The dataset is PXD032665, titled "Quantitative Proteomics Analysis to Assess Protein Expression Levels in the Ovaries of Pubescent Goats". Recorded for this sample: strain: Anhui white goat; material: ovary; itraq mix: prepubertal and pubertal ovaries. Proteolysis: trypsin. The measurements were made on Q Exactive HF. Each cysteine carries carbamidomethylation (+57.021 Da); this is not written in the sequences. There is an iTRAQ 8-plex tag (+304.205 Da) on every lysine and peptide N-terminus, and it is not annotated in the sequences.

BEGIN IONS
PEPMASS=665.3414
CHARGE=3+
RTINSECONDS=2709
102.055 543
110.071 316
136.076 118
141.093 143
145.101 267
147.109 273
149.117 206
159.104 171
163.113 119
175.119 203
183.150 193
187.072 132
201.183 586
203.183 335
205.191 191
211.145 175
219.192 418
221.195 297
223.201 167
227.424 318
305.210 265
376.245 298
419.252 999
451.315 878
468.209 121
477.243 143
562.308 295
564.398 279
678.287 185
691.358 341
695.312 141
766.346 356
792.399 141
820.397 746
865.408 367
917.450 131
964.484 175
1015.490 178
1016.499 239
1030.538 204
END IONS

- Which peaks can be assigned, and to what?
  175.12: y1 +R, 477.24: y4 +STN, 695.31: y5 +W[+31.9898], 766.35: y6 +A, 865.41: y7 +V, 964.48: y8 +V, 376.25: b1 +A, 562.31: b3 +GE, 691.36: b4 +E, 820.40: b5 +E, 917.45: b6 +P, 1030.54: b7 +L, 678.29: y5-NH3, 792.40: a5, 102.06: Imm-E, 305.21: intact tag

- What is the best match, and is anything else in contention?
  AGEEEPLVVAW[+31.9898]STNR (confidence 0.90)

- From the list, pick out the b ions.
  b1, b3, b4, b5, b6 and b7.

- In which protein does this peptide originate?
  Ig-like domain-containing protein (A0A8C2PIP6), residues 505 to 519 (shared; other genes: 7).

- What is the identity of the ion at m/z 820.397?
  The peak at m/z 820.397 comes from b5, that is, the first 5 residues (AGEEE), charge 1+.